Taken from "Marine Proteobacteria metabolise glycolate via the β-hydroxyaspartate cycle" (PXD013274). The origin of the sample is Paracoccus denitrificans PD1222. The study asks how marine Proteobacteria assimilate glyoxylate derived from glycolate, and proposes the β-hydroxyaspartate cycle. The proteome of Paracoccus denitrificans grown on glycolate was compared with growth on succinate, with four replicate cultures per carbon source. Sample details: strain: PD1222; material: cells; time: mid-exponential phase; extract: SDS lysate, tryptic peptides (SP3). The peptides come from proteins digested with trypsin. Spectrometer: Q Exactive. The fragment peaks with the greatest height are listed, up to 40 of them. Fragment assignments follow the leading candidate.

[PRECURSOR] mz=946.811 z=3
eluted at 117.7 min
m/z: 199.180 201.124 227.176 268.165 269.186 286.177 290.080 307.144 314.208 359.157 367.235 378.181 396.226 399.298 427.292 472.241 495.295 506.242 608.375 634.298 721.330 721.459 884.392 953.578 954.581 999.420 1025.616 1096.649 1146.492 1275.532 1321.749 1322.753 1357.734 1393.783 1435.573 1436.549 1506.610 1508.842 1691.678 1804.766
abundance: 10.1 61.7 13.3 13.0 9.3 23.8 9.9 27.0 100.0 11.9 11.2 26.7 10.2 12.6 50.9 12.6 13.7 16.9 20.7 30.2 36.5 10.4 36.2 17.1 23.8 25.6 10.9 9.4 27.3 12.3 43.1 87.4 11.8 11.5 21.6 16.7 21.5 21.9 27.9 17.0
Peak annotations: internal IL-CO 199.18 | b2 201.12 | internal IL 227.18 | internal GPI 268.17 | internal C[+57.0215]E 290.08 | y2 307.14 | b3 314.21 | internal GPIV 367.24 | y3 378.18 | a4 399.30 | b4 427.29 | y4 506.24 | internal PIVIGQ 608.38 | y6 634.30 | y7 721.33 | y8 884.39 | y9 999.42 | y10 1146.49 | y11 1275.53 | y12 1435.57 | y13 1506.61 | y15 1691.68 | y16 1804.77
Peptide: SILIIGAGPIVIGQAC[+57.0215]EFDYSGAQAC[+57.0215]K (prob. 99%)
Calculated mass: 2837.4092 Da
Explained intensity: 65%
Cleavages seen: 16 of 26
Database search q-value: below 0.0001
Protein's organism: Paracoccus denitrificans
Stretches of unproven order: S1-I2, I5-V11, G13-Q14, G22-A23, C26-K27